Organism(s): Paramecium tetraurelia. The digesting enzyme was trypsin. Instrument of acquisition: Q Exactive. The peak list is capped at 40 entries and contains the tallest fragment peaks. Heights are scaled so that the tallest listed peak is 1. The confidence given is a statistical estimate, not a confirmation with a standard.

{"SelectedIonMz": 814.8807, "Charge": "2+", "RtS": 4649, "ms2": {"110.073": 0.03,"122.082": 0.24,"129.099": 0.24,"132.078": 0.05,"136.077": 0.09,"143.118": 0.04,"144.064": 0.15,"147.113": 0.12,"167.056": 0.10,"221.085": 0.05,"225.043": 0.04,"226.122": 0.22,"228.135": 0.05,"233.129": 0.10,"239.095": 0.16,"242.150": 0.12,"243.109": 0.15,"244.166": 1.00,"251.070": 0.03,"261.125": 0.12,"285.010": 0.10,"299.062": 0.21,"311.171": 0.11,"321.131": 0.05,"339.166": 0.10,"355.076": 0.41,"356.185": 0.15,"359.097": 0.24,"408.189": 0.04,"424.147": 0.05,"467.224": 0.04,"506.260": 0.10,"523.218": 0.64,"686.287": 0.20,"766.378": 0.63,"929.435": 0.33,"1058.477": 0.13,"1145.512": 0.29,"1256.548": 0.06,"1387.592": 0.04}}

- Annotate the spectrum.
  y(1) at 147.113; y(2) at 244.166; y(4) at 506.260; y(6) at 766.378; y(7) at 929.435; y(8) at 1058.477; y(9) at 1145.512; y(11) at 1387.592; b(3) at 242.150; y(10)-NH3 at 1256.548; b(4)-NH3 at 339.166; b(5)-NH3 at 467.224; int LN at 228.135; int YP-CO at 233.129; int NQ at 243.109; int YP at 261.125; int PYF at 408.189; int PYFD at 523.218; immonium Y at 136.077

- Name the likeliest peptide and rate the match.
  AGLNQSEYPYFDPK (99%)

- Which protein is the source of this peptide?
  Aspartate aminotransferase (GSPATT00023219001, A0E429), residues 157 to 170.

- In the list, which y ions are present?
  y1, y2, y4, y6, y7, y8, y9 and y11.

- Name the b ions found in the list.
  b3.